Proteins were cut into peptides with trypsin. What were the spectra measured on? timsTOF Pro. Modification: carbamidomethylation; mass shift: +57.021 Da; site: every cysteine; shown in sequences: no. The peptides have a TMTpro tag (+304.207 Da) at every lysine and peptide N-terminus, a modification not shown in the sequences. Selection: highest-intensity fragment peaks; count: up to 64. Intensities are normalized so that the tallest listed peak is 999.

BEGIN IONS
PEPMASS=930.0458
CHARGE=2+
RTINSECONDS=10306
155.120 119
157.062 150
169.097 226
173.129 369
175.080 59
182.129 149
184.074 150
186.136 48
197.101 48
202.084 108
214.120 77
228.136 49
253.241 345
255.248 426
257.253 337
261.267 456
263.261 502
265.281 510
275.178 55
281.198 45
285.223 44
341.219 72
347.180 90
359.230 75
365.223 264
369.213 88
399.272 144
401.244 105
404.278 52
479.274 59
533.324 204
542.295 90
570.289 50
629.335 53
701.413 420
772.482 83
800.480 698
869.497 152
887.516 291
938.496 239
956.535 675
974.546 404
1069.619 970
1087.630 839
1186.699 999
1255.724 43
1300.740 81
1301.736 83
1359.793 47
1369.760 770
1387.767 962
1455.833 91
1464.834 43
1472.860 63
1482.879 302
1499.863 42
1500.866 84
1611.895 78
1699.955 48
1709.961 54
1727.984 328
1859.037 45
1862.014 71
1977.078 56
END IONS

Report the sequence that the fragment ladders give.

Charge 2+ and m/z 930.0458 put the neutral mass of the precursor at 1858.077 Da.

b series (read from the N-terminus; start 1.007, a proton):
b1 404.278: +403.271 = V with the terminal +304.21
b2 533.324: +129.046 = E
b4 701.413: +168.089 = a gap, perhaps A + P
b5 800.480: +99.067 = V
b6 887.516: +87.036 = S
b7 974.546: +87.030 = S
b8 1087.630: +113.084 = L/I
b9 1186.699: +99.069 = V
b10 1300.740: +114.041 = N
b11 1387.767: +87.027 = S
b12 1500.866: +113.099 = L/I
b14 1727.984: +227.118 = a gap, perhaps L/I + N, or Q + V
From the final b ion to the whole peptide (MH+ minus water): 113.09 = L/I

Combined: VE[gap 168.089]VSSLVNSL[gap 227.118]L. These steps give only the mass of each gap. Any L could be I.

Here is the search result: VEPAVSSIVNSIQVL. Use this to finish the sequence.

The gap of 168.089 is PA, calculated 168.090.
The gap of 227.118 is QV, calculated 227.127.
Peptide mass: 1858.074 Da (calculated).

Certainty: confident
Marked peaks: y(3) = 359.23; b(1) = 404.28; b(2) = 533.32; b(4) = 701.41; b(5) = 800.48; b(6) = 887.52; b(7) = 974.55; b(8) = 1087.63; b(9) = 1186.70; b(10) = 1300.74; b(11) = 1387.77; b(12) = 1500.87; b(14) = 1727.98; y(3)-H2O = 341.22; b(6)-H2O = 869.50; b(7)-H2O = 956.54; b(8)-H2O = 1069.62; b(11)-H2O = 1369.76; b(13)-NH3 = 1611.90; b(14)-H2O = 1709.96; a(5) = 772.48; a(12) = 1472.86; int PA = 169.10; int NS = 202.08; int VN = 214.12; int QV = 228.14; b(10) isotope = 1301.74